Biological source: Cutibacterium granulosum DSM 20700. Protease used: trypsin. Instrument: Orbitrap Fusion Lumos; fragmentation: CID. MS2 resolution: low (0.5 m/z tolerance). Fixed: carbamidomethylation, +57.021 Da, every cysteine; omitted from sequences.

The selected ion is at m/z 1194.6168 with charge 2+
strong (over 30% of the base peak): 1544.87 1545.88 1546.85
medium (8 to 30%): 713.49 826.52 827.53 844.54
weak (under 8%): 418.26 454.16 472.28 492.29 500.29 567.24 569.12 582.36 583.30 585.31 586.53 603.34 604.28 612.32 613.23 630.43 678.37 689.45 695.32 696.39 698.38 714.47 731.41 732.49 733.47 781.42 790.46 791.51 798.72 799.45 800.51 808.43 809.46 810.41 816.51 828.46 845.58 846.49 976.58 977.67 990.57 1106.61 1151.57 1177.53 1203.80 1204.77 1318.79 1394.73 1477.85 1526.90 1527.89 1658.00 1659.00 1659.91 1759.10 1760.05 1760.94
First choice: LQMSGLTIPEDNIWTSALATAR, 0.90
Elemental formula: C104H170N28O34S
Theoretical neutral mass: 2387.2155 Da
Precursor error: +1.5 ppm
Source protein: HAD family hydrolase (H641_05761, U1EXL8)
Protein positions: 60-81
Peaks accounted for:
- 1545.88: y14 iso1
- 1544.87: y14
- 826.52: b8-H2O
- 844.54: b8
- 713.49: b7-H2O
- 976.58: y9
- 790.46: y8
- 1658.00: y15
- 845.58: b8 iso1
- 1659.00: y15 iso1
- 791.51: y8 iso1
- 630.43: b6
- 977.67: y9 iso1
- 500.29: b5-NH3
- 689.45: y7
- 731.41: b7
- 418.26: y4
- 1318.79: y12
- 1526.90: y14-H2O